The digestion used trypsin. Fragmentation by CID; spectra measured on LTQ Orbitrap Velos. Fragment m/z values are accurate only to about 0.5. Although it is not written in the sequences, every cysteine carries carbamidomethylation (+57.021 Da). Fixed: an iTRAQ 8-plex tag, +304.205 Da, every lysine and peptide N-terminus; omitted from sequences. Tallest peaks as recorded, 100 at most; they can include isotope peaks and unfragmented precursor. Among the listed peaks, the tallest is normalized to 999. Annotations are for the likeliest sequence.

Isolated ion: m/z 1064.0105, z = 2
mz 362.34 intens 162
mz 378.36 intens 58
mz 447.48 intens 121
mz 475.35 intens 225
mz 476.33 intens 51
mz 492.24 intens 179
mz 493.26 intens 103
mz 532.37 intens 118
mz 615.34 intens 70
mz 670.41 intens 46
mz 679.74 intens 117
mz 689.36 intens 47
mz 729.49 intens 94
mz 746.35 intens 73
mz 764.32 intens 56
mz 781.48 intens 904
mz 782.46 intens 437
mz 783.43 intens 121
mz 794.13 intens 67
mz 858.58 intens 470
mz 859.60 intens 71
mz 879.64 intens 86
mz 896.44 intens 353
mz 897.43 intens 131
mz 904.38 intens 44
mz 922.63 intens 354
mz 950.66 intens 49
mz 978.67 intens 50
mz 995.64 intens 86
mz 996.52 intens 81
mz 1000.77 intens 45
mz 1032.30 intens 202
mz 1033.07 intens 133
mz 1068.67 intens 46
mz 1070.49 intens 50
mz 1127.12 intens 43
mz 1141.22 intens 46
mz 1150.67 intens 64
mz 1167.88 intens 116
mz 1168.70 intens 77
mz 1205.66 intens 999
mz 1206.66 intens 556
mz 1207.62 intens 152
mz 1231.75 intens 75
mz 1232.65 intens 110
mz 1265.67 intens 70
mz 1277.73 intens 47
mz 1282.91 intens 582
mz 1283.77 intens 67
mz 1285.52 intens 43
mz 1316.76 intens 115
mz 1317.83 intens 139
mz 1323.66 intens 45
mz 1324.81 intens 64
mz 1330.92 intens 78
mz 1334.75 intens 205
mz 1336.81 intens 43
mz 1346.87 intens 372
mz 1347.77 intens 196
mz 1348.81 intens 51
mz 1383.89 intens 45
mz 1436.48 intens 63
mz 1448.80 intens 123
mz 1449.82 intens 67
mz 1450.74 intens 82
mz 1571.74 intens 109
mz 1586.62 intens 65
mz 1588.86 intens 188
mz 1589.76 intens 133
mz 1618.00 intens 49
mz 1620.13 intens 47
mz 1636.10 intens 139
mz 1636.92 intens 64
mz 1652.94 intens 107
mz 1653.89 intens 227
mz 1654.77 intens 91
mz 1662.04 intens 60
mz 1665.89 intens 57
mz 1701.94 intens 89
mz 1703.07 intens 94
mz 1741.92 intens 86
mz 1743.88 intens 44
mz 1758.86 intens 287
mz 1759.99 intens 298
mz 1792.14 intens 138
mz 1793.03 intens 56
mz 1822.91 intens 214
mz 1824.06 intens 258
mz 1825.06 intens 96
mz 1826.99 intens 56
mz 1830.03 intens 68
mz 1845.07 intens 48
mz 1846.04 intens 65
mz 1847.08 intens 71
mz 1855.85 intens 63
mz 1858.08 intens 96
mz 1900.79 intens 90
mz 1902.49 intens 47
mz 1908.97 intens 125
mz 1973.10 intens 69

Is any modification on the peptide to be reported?
Yes. What should be reported: oxidation on M4.

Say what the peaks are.
492.24 y4 | 781.48 y6 +CE | 896.44 y7 +D | 995.64 y8 +V | 1205.66 y10 +PL | 1334.75 y11 +E | 1448.80 y12 +N | 1652.94 y14 +GM[Oxidation] | 362.34 b1 +G | 532.37 b3 +IG | 922.63 b6 +M[Oxidation]NE | 1231.75 b9 +PLV | 1346.87 b10 +D | 1855.85 b14 | 1316.76 y11-H2O | 1618.00 b12-H2O | 447.48 a2 | 475.35 b2 or y4-NH3 | 782.46 y6 isotope | 897.43 y7 isotope | 1206.66 y10 isotope | 1347.77 b10 isotope | 1449.82 y12 isotope

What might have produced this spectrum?
GIGM[Oxidation]NEPLVDCEGYPR (confident, 99%)

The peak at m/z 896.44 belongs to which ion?
m/z 896.44: y7, the last 7 residues (DCEGYPR), charge 1+.

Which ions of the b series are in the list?
b1, b3, b6, b9, b10 and b14.

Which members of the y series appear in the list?
y4, y6, y7, y8, y10, y11, y12 and y14.

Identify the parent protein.
26S proteasome non-ATPase regulatory subunit 9 (Psmd9, Q9WTV5, Rattus norvegicus), residues 49 to 64.